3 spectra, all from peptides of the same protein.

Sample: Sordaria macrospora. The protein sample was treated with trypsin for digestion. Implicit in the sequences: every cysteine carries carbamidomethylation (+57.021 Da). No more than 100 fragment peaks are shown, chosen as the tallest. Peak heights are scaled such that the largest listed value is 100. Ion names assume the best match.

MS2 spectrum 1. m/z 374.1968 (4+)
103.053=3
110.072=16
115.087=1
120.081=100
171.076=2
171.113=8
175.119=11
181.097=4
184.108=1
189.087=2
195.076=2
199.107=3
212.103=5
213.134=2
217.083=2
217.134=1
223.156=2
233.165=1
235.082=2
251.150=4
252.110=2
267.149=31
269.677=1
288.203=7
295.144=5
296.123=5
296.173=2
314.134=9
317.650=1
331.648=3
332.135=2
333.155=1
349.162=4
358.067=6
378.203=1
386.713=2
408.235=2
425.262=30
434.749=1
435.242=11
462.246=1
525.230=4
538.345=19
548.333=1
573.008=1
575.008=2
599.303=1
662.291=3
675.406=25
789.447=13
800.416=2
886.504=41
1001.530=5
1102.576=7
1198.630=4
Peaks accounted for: {"immonium H": 110.072, "immonium F": 120.081, "internal PT-CO": 171.113, "y1": 175.119, "internal PT-H2O": 181.097, "internal PN-CO": 184.108, "internal TD-CO": 189.087, "internal PT": 199.107, "internal PN": 212.103, "y3²⁺": 213.134, "internal TD": 217.083, "internal HI-CO": 223.156, "internal HI": 251.150, "internal NH": 252.110, "a2": 267.149, "y4²⁺": 269.677, "y2": 288.203, "b2": 295.144, "internal PTD-H2O": 296.123, "y7³⁺": 296.173, "internal PTD": 314.134, "internal PNH": 349.162, "y6-NH3²⁺": 386.713, "y3-NH3": 408.235, "y3": 425.262, "y7-NH3²⁺": 435.242, "internal PNHI": 462.246, "internal PTDPN": 525.230, "y4": 538.345, "internal PNHIH": 599.303, "internal PTDPNH": 662.291, "y5": 675.406, "y6": 789.447, "y7": 886.504, "y8": 1001.530, "y9": 1102.576}
What it could be:
  FFPTDPNHIHLR, firm

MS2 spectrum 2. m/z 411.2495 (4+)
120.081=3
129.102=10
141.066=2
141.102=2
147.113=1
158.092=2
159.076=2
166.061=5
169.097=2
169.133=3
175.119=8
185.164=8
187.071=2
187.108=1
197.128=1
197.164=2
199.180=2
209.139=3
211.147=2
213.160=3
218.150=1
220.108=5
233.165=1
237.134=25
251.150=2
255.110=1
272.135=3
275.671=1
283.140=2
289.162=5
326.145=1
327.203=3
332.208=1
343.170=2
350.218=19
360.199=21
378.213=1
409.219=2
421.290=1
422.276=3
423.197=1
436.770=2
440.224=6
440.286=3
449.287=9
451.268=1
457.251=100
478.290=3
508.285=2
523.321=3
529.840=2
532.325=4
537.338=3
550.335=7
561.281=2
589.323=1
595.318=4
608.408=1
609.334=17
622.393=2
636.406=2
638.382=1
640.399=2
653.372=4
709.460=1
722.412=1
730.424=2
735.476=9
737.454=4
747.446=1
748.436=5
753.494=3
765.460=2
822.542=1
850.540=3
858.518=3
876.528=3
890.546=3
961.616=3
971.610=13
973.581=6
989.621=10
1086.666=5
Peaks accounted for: {"internal PA-CO": 141.102, "y1-NH3": 158.092, "internal PA": 169.097, "internal PV-CO": 169.133, "y1": 175.119, "internal LV-CO": 185.164, "internal PV": 197.128, "a2": 209.139, "internal LV": 213.160, "b2": 237.134, "internal HL": 251.150, "y2-NH3": 272.135, "b5²⁺": 275.671, "internal PAN": 283.140, "y2": 289.162, "internal PTK": 327.203, "b3-H2O": 332.208, "y3-NH3": 343.170, "b3": 350.218, "y3": 360.199, "a4": 421.290, "y4-NH3": 440.224, "internal PTKL": 440.286, "b4": 449.287, "internal HLVT": 451.268, "y4": 457.251, "b5-H2O": 532.325, "internal PTKLP": 537.338, "b5": 550.335, "internal PTKLPV": 636.406, "y6": 653.372, "b7-H2O": 730.424, "b7": 748.436, "b8-H2O": 858.518, "b8": 876.528, "a9": 961.616, "b9-H2O": 971.610, "b9": 989.621, "b10": 1086.666}
What it could be:
  VHLVTPTKLPVPANR, firm

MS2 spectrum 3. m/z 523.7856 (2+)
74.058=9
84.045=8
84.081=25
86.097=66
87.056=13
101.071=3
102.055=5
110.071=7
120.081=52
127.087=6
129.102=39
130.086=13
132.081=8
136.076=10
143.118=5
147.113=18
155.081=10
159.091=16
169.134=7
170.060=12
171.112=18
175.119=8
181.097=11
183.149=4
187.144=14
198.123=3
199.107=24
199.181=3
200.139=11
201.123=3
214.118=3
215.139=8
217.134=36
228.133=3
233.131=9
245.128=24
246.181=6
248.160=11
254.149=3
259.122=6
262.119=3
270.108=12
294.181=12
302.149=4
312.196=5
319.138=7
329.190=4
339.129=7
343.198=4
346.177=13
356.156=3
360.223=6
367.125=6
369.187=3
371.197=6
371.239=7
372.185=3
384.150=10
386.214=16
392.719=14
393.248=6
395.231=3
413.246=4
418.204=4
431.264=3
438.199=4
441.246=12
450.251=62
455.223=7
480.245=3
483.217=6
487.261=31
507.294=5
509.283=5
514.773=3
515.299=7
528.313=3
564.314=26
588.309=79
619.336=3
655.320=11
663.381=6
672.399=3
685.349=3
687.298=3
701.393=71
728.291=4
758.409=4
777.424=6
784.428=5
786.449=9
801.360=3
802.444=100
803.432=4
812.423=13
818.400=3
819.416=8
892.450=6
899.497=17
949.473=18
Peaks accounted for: {"immonium L/I": 86.097, "immonium F": 120.081, "internal GP-CO": 127.087, "internal GP": 155.081, "internal PT-CO": 171.112, "y1": 175.119, "internal PT-H2O": 181.097, "internal TL-CO": 187.144, "internal PT": 199.107, "internal TL": 215.139, "a2": 217.134, "b2": 245.128, "y3": 329.190, "b3": 346.177, "y4-NH3": 369.187, "y4": 386.214, "y8-H2O²⁺": 392.719, "b4-H2O": 441.246, "y9²⁺": 450.251, "y5": 487.261, "y6": 588.309, "y7": 701.393, "y8-H2O": 784.428, "y8": 802.444, "y9": 899.497}
What it could be:
  FPTLTTGGPR, firm

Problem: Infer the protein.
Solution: Piwi domain-containing protein (SMACR_03832, A0A8S8ZHQ1).

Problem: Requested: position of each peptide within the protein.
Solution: VHLVTPTKLPVPANR (231-245), FPTLTTGGPR (459-468), FFPTDPNHIHLR (921-932).

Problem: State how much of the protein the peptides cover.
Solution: The peptides include 37 of the 1067 residues of the protein (3%).